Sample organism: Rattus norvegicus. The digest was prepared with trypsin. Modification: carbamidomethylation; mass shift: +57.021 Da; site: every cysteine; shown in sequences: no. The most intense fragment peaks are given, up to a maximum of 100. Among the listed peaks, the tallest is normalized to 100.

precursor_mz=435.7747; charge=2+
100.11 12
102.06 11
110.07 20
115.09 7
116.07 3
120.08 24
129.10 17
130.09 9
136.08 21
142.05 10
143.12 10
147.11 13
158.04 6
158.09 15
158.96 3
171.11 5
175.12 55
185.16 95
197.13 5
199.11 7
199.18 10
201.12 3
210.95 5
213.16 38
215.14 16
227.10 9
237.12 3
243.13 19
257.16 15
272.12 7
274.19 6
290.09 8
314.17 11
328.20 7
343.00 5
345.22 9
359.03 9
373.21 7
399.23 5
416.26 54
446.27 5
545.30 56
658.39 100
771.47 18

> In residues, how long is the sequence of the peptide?
Residues: 8.

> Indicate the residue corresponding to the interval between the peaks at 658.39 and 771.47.
The two peaks differ by 113.08; this matches leucine or isoleucine (L/I), residue mass 113.08.

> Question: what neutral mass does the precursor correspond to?
M = (m/z − 1.00728) × 2 = 869.535 Da.

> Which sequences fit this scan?
VLLEAAVR (secure)

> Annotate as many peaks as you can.
175.12 -> y1 +R; 274.19 -> y2 +V; 345.22 -> y3 +A; 416.26 -> y4 +A; 545.30 -> y5 +E; 658.39 -> y6 +L; 771.47 -> y7 +L; 213.16 -> b2 +VL; 158.09 -> y1-NH3; 257.16 -> y2-NH3; 328.20 -> y3-NH3; 399.23 -> y4-NH3; 185.16 -> a2; 143.12 -> internal AV-CO; 171.11 -> internal AV; 215.14 -> internal LE-CO; 243.13 -> internal LE; 272.12 -> internal EAA; 314.17 -> internal LEA; 102.06 -> imm. E